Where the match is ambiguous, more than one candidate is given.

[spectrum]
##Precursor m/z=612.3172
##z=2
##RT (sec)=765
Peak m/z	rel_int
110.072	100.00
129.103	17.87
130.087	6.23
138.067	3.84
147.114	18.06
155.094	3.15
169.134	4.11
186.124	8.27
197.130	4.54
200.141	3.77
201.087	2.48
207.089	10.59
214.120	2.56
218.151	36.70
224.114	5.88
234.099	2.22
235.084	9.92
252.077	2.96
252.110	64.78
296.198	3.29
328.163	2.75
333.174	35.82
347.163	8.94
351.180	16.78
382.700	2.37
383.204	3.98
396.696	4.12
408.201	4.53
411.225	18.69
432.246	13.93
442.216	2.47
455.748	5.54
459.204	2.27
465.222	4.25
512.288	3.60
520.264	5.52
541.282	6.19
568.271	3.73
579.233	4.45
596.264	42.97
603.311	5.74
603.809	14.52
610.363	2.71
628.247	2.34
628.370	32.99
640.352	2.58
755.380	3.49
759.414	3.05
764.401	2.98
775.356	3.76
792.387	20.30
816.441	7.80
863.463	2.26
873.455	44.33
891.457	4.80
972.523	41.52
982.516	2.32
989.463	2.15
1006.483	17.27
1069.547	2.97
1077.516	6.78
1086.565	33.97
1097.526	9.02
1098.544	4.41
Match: HNVGGMPVVDAK
Reliability: 0.99
Mods: none; Chemical formula: C52H86N16O16S; Calculated monoisotopic mass: 1222.6128 Da; Intensity explained: 84%; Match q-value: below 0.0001; From protein: CBS domain-containing protein (C3Y92_01935, A0A4P6HHV2); Observed mass: 1222.620 Da; Stretches of unproven order: none
Peak identities:
147.114 → y1
218.151 → y2
432.246 → y4
628.370 → y6
759.414 → y7
873.455 → y9
972.523 → y10
1086.565 → y11
252.110 → b2
351.180 → b3
408.201 → b4
465.222 → b5
596.264 → b6
347.163 → b7(2+)
792.387 → b8
396.696 → b8(2+)
891.457 → b9
1006.483 → b10
1077.516 → b11
129.103 → y1-H2O
130.087 → y1-NH3
200.141 → y2-H2O
610.363 → y6-H2O
1069.547 → y11-NH3
234.099 → b2-H2O
235.084 → b2-NH3
579.233 → b6-NH3
775.356 → b8-NH3
989.463 → b10-NH3
224.114 → a2
568.271 → a6
863.463 → a9
603.311 → prec-H2O(2+)
603.809 → prec-NH3(2+)
169.134 → internal PV-CO
186.124 → internal NV-CO
197.130 → internal PV
214.120 → internal NV
296.198 → internal PVV
328.163 → internal NVGG
411.225 → internal PVVD
110.072 → H immonium

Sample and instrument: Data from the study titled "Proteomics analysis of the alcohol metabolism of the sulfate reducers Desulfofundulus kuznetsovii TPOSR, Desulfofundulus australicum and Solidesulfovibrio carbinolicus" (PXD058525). The sample: material: cells; genotype: wild type; treatment: electron donor: ethanol; dose: 20 mM; medium: sulfate basal medium with cobalt and vitamin B12; time: mid-exponential phase. Digestion enzyme: trypsin. Which instrument and fragmentation? Orbitrap Exploris 480 and HCD.